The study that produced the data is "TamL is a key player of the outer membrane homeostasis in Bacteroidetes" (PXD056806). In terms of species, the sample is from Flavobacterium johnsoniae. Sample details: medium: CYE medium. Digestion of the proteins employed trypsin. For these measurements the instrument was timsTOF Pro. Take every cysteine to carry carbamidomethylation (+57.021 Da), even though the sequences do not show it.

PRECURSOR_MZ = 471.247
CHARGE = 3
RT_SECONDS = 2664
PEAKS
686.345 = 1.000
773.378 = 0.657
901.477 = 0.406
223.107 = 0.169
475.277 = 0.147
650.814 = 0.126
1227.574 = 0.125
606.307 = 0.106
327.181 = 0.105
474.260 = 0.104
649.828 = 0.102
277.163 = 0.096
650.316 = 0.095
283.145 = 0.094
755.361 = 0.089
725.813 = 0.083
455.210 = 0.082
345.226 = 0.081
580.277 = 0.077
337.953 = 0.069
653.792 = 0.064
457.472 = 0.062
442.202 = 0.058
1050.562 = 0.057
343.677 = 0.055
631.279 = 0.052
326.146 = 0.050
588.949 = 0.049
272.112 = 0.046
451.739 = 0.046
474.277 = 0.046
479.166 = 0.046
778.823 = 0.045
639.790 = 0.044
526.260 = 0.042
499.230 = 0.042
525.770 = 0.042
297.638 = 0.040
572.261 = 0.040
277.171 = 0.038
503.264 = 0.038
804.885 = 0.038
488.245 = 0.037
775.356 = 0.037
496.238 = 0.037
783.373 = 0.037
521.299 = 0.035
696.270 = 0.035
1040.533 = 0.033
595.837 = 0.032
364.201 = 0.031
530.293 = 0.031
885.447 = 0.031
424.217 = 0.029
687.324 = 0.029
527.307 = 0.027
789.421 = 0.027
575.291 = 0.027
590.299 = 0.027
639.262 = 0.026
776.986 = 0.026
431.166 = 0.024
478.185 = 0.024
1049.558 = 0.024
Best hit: ISYFKSPDEIGR (confident, 99%)
Monoisotopic mass: 1410.7143 Da; Share of listed intensity explained: 49%; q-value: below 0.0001; From protein: Calcineurin-like phosphoesterase (SAMN05444388_102505, A0A1M5JGP1); Protein positions: 1223-1234; Species: Flavobacterium johnsoniae; Neutral mass: 1410.719 Da; Residues the ladder does not order: Y3-F4, P7-D8, I10-R12
Fragment assignments: 343.677 (y6++) | 345.226 (y3) | 455.210 (internal PDEI) | 474.260 (y4) | 572.261 (y5-NH3) | 606.307 (y10++) | 649.828 (y11++) | 686.345 (y6) | 755.361 (y7-H2O) | 773.378 (y7) | 901.477 (y8)